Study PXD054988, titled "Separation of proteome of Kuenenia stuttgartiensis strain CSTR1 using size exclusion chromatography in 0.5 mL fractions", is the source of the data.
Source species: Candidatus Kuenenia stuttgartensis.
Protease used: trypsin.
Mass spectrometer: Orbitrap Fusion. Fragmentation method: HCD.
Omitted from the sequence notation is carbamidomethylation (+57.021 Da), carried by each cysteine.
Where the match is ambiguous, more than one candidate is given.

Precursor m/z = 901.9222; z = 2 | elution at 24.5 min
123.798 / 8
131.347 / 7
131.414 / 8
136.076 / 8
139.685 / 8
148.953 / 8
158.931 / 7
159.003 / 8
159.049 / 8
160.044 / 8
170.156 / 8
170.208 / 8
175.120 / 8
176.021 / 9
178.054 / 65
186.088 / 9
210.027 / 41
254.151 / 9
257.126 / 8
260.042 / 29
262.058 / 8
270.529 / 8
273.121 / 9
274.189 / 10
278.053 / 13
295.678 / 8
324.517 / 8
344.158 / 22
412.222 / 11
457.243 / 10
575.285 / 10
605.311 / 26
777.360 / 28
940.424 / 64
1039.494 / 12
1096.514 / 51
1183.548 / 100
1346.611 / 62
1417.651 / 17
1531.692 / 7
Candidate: ISANAYSGVYGDAMEVR
Est. probability: 99%
Also possible: nothing close
Modifications: none
Molecular formula: C77H119N21O27S
Explained intensity: 61%
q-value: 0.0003
Interpreted peaks: 175.120 is y1; 274.189 is y2; 605.311 is y5; 777.360 is y7; 940.424 is y8; 1039.494 is y9; 1096.514 is y10; 1183.548 is y11; 1346.611 is y12; 1417.651 is y13; 1531.692 is y14; 457.243 is b5; 254.151 is b3-H2O; 186.088 is int(AN); 257.126 is int(ANA); 273.121 is int(SAN); 344.158 is int(SANA); 136.076 is Y immonium